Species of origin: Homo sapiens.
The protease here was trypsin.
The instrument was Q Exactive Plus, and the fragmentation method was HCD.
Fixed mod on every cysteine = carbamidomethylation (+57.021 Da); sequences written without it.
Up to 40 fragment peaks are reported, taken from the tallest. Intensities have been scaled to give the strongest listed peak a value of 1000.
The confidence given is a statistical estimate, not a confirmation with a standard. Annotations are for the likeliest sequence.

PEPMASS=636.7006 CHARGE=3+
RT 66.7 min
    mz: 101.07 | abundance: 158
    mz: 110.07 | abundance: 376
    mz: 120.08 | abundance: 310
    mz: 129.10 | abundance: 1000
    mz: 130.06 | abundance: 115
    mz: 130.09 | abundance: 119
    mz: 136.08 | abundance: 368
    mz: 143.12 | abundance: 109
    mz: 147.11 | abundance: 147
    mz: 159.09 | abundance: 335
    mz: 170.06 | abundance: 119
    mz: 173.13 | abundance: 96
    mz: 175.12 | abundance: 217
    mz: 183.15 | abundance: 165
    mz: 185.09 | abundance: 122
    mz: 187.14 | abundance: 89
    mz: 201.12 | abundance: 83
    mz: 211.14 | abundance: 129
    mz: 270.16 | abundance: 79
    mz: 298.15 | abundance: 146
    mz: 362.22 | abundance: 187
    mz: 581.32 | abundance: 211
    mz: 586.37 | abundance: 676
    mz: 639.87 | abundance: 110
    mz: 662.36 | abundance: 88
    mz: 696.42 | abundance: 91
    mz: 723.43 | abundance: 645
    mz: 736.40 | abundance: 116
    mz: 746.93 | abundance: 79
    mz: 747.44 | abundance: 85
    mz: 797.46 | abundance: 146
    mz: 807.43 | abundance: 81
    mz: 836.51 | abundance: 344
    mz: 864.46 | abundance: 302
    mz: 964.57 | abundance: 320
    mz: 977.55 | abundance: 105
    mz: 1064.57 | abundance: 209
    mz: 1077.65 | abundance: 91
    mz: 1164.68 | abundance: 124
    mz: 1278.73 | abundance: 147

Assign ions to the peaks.
175.12 y1 +R, 586.37 y5, 723.43 y6 +H, 362.22 y6(2+), 836.51 y7 +L, 964.57 y8 +Q, 1077.65 y9 +L, 1164.68 y10 +S, 1278.73 y11 +N, 639.87 y11(2+), 696.42 y12(2+) +L, 797.46 y14(2+) +TT, 173.13 internal SL-28, 201.12 internal SL, 101.07 immonium Q, 110.07 immonium H, 159.09 immonium W

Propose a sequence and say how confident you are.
{"KWTTLNSLQLHGLQLR": 0.99}